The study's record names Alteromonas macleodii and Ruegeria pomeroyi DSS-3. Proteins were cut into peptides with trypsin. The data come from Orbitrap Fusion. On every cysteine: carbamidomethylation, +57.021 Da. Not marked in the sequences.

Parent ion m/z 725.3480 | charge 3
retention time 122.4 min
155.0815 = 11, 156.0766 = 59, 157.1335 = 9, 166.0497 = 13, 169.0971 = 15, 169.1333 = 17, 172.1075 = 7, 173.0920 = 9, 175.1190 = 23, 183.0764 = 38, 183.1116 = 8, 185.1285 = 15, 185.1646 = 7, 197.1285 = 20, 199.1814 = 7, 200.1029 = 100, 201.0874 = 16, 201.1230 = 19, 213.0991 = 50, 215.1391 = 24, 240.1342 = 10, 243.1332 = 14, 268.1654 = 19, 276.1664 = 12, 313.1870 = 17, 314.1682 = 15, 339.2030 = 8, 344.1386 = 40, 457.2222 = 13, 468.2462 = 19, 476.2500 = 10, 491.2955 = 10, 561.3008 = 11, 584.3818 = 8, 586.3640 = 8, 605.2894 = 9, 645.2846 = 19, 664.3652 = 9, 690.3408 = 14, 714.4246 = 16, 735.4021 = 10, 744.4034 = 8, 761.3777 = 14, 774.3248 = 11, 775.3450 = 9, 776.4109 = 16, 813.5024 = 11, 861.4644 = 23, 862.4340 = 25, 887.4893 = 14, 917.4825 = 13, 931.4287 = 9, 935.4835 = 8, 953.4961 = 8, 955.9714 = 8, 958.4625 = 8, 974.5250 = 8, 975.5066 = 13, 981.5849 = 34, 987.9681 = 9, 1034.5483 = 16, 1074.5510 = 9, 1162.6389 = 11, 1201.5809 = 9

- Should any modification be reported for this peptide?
  Yes; oxidation on M8.

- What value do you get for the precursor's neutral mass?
  The value is 2173.022 Da, the product of (m/z − 1.00728) and 3.

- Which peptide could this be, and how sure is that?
  AQLAELAM[Oxidation]EKDALEGMIMGH
Probability: 0.99
Other contenders: none

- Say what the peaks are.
  156.08 y1, 213.10 y2, 344.14 y3, 457.22 y4, 645.28 y6, 774.32 y7, 1201.58 y11, 931.43 y17++, 987.97 y18++, 200.10 b2, 313.19 b3, 955.97 y18-CH4SO++, 183.08 b2-NH3, 172.11 a2, 314.17 internal-LAE

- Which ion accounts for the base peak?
  m/z 200.1029 = b2; the first 2 residues (AQ), charge 1+.

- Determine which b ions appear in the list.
  b2 and b3.

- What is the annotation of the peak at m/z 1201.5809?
  The identity of the m/z 1201.5809 peak is y11: the last 11 residues (KDALEGMIMGH), charge 1+.